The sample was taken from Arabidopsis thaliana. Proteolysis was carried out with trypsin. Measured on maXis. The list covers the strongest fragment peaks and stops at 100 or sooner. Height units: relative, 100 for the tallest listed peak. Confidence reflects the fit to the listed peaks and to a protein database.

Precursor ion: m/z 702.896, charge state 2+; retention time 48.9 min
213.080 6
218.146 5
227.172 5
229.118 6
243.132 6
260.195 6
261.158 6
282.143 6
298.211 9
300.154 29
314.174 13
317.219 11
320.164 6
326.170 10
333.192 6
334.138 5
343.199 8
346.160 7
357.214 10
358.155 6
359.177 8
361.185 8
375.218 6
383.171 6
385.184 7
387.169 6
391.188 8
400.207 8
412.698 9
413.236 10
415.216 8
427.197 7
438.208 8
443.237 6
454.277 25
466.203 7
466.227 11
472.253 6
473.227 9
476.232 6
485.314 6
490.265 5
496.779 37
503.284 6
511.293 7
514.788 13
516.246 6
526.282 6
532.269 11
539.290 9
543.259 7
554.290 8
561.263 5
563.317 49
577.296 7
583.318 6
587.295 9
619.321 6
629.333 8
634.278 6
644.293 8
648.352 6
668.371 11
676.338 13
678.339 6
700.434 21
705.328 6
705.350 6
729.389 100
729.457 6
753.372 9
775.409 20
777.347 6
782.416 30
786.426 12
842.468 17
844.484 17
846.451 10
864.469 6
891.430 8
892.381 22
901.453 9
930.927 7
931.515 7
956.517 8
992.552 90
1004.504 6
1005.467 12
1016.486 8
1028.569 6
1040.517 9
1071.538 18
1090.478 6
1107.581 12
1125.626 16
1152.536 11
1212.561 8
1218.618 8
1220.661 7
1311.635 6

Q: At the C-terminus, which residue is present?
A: Lysine, i.e. K.

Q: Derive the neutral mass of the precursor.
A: M = (m/z − 1.00728) × 2 = 1403.777 Da.

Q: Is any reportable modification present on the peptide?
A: Modifications to report: none.

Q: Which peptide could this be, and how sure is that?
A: LALDPLNDVHVAK
Reliability: very high

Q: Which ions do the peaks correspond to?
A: 218.146 -> y2, 298.211 -> b3, 300.154 -> internal-ALD, 317.219 -> y3, 326.170 -> internal-LDP, 413.236 -> b4, 454.277 -> y4, 466.203 -> internal-NDVH, 496.779 -> y9++, 554.290 -> y10++, 668.371 -> y6, 676.338 -> internal-PLNDVH, 782.416 -> y7, 992.552 -> y9, 1071.538 -> b10-NH3, 1107.581 -> y10, 1220.661 -> y11

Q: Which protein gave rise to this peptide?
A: L-galactono-1,4-lactone dehydrogenase, mitochondrial (GLDH, Q9SU56), residues 400 to 412.